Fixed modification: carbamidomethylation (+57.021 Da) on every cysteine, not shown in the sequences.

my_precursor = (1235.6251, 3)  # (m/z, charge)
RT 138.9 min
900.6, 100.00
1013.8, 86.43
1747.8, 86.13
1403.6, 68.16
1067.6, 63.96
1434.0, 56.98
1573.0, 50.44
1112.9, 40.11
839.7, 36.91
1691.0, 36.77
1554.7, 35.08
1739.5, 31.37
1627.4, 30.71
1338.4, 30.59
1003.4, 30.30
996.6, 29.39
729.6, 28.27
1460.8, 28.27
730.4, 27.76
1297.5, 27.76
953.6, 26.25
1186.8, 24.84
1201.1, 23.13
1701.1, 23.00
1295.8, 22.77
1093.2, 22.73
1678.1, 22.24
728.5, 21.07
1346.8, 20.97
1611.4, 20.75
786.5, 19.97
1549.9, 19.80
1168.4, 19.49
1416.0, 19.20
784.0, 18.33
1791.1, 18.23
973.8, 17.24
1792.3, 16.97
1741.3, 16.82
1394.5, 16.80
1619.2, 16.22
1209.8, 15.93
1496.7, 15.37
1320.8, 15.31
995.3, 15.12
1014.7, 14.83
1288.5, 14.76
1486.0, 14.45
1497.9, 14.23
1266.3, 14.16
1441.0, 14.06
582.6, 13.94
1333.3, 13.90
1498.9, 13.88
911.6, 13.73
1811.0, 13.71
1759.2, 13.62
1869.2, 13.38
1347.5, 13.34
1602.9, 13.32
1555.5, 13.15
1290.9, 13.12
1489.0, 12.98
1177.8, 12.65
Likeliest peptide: LLEQLNQPEAHLYQIDVQSDEEVINGFEQIGK(+8)
Confidence: confident
Formula: C157[13C]6H254N40[15N]2O56
Theoretical neutral mass: 3703.8461 Da
Matched intensity: 57%
Taxon: Staphylococcus aureus
Precursor neutral mass: 3703.853 Da
Residues the ladder does not order: L1-Q4, N6-Q7, P8-E9, A10-Y13, E28-Q29, G31-K32
Fragment annotation: {"582.6": "y5", "729.6": "y6", "786.5": "y7", "839.7": "b7", "900.6": "y8 or y16^2", "953.6": "b16^2", "1003.4": "b17^2", "1013.8": "y9", "1112.9": "y10", "1168.4": "b20^2", "1288.5": "b22-H2O^2", "1297.5": "b22^2", "1320.8": "y23^2", "1346.8": "b23^2", "1394.5": "b24-H2O^2", "1403.6": "b24^2", "1434.0": "y25^2", "1486.0": "y13", "1489.0": "b26^2 or y26-H2O^2", "1549.9": "b13", "1554.7": "y27^2", "1573.0": "y14", "1611.4": "y28^2", "1678.1": "b14", "1691.0": "b29^2", "1701.1": "y15", "1747.8": "b30^2", "1791.1": "b15"}

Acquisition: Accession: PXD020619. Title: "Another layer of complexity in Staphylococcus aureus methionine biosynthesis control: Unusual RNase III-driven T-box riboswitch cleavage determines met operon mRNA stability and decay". Source species: Staphylococcus aureus subsp. aureus str. Newman. Proteins were subjected to digestion with trypsin. Fragmentation was carried out by CID. Fragment m/z values are accurate only to about 0.5.